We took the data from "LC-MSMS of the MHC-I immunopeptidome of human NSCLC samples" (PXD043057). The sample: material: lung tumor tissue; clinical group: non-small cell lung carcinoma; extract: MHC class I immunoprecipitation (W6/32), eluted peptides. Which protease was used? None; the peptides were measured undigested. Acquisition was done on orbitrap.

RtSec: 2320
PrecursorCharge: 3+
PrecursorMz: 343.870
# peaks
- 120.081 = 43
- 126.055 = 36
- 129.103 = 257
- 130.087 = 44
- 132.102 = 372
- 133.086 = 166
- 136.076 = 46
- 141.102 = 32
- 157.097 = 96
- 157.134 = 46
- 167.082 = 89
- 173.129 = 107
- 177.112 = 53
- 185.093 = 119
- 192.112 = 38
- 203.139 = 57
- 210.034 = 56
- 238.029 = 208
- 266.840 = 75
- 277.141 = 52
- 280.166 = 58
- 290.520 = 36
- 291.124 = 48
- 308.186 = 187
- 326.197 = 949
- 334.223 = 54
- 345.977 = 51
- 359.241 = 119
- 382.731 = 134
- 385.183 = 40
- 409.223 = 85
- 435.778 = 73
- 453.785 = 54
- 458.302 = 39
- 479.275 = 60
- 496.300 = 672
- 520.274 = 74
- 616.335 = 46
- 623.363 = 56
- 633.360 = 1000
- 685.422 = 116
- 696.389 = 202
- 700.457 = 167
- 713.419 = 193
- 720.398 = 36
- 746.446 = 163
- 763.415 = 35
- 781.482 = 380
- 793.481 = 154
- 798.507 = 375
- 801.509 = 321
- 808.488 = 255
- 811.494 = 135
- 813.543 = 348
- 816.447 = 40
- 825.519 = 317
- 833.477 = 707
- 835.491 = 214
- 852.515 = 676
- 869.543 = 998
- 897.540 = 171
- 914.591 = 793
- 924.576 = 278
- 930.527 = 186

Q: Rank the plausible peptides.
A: VPSLHHRAL, probability 0.99

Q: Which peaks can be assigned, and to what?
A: [(132.10, "y1+"), (203.14, "y2+"), (359.24, "y3+"), (479.28, "y4-NH3+"), (496.30, "y4+"), (616.34, "y5-NH3+"), (633.36, "y5+"), (746.45, "y6+"), (816.45, "y7-NH3+"), (833.48, "y7+"), (930.53, "y8+")]

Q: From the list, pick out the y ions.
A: y1, y2, y3, y4, y5, y6, y7 and y8.

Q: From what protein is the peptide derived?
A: Mitochondrial import inner membrane translocase subunit Tim10 B (TIMM10B, Q9Y5J6), residues 33 to 41.